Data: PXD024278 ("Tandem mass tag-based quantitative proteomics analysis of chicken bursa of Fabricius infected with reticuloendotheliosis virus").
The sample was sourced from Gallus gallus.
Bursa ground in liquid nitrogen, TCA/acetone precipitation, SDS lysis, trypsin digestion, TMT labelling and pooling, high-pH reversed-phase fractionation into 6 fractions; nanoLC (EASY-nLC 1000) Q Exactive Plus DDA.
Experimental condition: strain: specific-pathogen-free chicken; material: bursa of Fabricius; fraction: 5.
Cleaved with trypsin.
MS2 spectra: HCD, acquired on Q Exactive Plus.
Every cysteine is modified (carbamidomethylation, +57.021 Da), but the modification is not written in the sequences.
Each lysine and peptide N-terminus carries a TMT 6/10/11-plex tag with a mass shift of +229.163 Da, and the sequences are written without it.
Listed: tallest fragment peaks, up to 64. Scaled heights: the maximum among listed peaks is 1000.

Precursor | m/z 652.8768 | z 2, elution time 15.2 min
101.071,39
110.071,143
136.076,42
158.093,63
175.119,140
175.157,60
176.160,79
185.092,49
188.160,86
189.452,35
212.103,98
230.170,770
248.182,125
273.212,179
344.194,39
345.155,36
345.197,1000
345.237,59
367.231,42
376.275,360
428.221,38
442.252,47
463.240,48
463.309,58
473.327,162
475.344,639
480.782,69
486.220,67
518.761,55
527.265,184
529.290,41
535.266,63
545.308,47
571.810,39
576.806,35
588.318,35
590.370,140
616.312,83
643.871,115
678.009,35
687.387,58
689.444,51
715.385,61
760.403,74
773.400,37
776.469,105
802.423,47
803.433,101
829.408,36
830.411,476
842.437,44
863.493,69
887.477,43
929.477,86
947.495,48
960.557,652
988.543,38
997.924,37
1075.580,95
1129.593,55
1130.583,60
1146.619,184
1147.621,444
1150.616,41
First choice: DPSSVDVK - 99%
Calculated mass: 1303.7389 Da | Explained intensity: 59% | Protein match: Tyrosine-protein phosphatase non-receptor type 1 (PTPN1, O13016) | Residues: 240-247 | Protein's organism: Gallus gallus | Stretches of unproven order: none
Peak labels: 185.092 is int(PS); 230.170 is whole tag; 345.197 is b1; 376.275 is y1; 442.252 is b2; 475.344 is y2; 480.782 is y7^2+; 486.220 is int(PSSVD); 529.290 is b3; 588.318 is a4; 590.370 is y3; 616.312 is b4; 643.871 is prec-H2O^2+; 687.387 is a5; 689.444 is y4; 715.385 is b5; 776.469 is y5; 830.411 is b6; 863.493 is y6; 929.477 is b7; 960.557 is y7